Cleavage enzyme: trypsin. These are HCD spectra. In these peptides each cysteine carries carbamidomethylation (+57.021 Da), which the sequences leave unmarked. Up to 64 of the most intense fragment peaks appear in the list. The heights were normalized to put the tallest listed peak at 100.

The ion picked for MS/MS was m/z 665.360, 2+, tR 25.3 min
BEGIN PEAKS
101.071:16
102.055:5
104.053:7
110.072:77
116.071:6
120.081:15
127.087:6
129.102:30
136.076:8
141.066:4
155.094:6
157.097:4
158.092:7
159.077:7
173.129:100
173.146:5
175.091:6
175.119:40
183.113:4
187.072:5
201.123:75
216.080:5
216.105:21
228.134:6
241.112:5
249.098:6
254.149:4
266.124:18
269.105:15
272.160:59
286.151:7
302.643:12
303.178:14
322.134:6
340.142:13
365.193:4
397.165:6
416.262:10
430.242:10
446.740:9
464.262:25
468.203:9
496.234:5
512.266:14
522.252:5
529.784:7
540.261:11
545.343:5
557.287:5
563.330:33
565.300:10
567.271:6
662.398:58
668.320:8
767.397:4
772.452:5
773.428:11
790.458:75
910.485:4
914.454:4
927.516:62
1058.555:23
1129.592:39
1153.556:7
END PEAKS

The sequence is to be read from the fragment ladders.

A neutral mass of 1328.705 Da follows from the precursor at m/z 665.360 with charge 2+.

Stepping through the y ions from the C-terminus, beginning from water plus a proton (19.018):
y1 175.119: +156.101 = R
y2 303.178: +128.059 = Q
y3 416.262: +113.084 = L/I
y4 563.330: +147.068 = F
y5 662.398: +99.068 = V
y6 790.458: +128.060 = Q
y7 927.516: +137.058 = H
y8 1058.555: +131.039 = M
y9 1129.592: +71.037 = A
MH+ minus the last y ion: 200.12 = a gap, perhaps L/I + S, or T + V

b ions, from the N-terminus, starting at a proton (1.007):
b2 201.123: +200.116 = a gap, perhaps L/I + S, or T + V
b3 272.160: +71.037 = A
b5 540.261: +268.101 = a gap, perhaps H + M
b6 668.320: +128.059 = Q
b8 914.454: +246.134 = a gap, perhaps F + V
End of the b ladder to MH+ - H2O: 397.25 = a gap, not read here

Partial sequence: {200.116}AMHQVFLQR. Read L as L or I.

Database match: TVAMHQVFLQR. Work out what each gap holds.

200.116: TV, 200.116 by calculation
Whole peptide: calculated 1328.702 Da, measured 1328.705.

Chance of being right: 0.99
What each peak is: a2 173.129, imm. H 110.072, b2 201.123, y6 790.458, y7 927.516, b3 272.160, y5 662.398, y1 175.119, y9 1129.592, y4 563.330, y7^2 464.262, y8 1058.555, internal HQ 266.124, imm. Q 101.071, internal MH 269.105, imm. F 120.081, y2 303.178, a5 512.266, internal AMH 340.142, y6-17 773.428, b5 540.261, y9^2 565.300, y3 416.262, internal AMHQ 468.203, b6 668.320, y8^2 529.784, imm. M 104.053, y2-17 286.151, y1-17 158.092, internal MHQ 397.165, internal QV 228.134, internal MHQV 496.234, internal MH-28 241.112, b5-18 522.252, b3-18 254.149, y7-17 910.485, b8 914.454, internal HQV 365.193, b2-18 183.113